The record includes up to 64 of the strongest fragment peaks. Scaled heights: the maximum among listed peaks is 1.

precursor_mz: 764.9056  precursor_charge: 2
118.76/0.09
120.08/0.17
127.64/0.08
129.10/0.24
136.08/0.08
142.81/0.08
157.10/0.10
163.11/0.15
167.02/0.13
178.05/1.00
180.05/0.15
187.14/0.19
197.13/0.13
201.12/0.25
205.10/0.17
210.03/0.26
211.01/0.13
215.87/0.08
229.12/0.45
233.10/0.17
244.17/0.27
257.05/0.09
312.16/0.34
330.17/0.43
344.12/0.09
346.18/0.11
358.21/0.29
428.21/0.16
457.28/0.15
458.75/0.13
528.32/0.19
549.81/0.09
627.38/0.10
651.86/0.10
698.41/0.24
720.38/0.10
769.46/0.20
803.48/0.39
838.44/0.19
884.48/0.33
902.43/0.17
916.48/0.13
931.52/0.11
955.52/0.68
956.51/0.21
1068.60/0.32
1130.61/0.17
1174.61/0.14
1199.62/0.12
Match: VETMLADAAVAVNPK
Posterior probability: 99%
Other contenders: none
Calculated mass: 1527.7967 Da; Error: -0.0 ppm; Share of listed intensity explained: 51%; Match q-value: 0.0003; Precursor neutral mass: 1527.797 Da
Fragment ions: 129.10 [y1-H2O], 201.12 [a2], 205.10 [internal TM-CO], 229.12 [b2], 233.10 [internal TM], 244.17 [y2], 312.16 [b3-H2O], 330.17 [b3], 346.18 [internal TML], 358.21 [y3], 457.28 [y4], 528.32 [y5], 627.38 [y6], 698.41 [y7], 769.46 [y8], 884.48 [y9], 902.43 [b9], 955.52 [y10], 1068.60 [y11]

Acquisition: Cleaved with trypsin. Recorded with HCD fragmentation (instrument: Q Exactive).